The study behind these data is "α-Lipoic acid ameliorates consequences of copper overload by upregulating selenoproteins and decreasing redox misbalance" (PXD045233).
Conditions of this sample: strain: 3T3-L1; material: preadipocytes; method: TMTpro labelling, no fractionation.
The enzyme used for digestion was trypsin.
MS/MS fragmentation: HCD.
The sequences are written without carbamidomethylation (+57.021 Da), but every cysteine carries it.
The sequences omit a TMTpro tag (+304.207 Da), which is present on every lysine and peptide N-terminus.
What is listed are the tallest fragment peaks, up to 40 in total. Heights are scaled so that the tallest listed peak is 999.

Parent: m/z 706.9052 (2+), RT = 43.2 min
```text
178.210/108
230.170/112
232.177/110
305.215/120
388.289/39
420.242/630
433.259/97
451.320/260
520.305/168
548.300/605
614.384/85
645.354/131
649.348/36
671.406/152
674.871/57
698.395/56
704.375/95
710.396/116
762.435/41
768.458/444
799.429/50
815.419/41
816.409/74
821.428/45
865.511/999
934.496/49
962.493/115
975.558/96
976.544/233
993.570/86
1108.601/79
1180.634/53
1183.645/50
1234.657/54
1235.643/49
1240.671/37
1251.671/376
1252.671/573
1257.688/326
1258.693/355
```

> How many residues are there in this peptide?
7 residues long.

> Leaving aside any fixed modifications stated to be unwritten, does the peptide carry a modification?
No modification to report.

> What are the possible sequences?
{"DQPPGYK": "firm, 99%"}

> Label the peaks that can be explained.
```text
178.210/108 [unknown]
230.170/112 [unknown]
232.177/110 [unknown]
305.215/120 [cleaved tag]
388.289/39 [unknown]
420.242/630 [b(1)]
433.259/97 [y(5) 2+]
451.320/260 [y(1)]
520.305/168 [a(2)]
548.300/605 [b(2)]
614.384/85 [y(2)]
645.354/131 [b(3)]
649.348/36 [unknown]
671.406/152 [y(3)]
674.871/57 [unknown]
698.395/56 [prec-NH3 2+]
704.375/95 [unknown]
710.396/116 [unknown]
762.435/41 [unknown]
768.458/444 [y(4)]
799.429/50 [b(5)]
815.419/41 [unknown]
816.409/74 [unknown]
821.428/45 [unknown]
865.511/999 [y(5)]
934.496/49 [a(6)]
962.493/115 [b(6)]
975.558/96 [unknown]
976.544/233 [y(6)-NH3]
993.570/86 [y(6)]
1108.601/79 [unknown]
1180.634/53 [unknown]
1183.645/50 [unknown]
1234.657/54 [unknown]
1235.643/49 [unknown]
1240.671/37 [unknown]
1251.671/376 [unknown]
1252.671/573 [unknown]
1257.688/326 [unknown]
1258.693/355 [unknown]
```

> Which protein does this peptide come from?
Sucrase-isomaltase, intestinal (Sis, F8VQM5), residues 1128 to 1134.

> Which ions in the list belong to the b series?
b1, b2, b3, b5 and b6.

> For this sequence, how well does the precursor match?
Expected m/z 706.9051; deviation +0.1 ppm.

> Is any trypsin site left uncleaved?
No missed sites.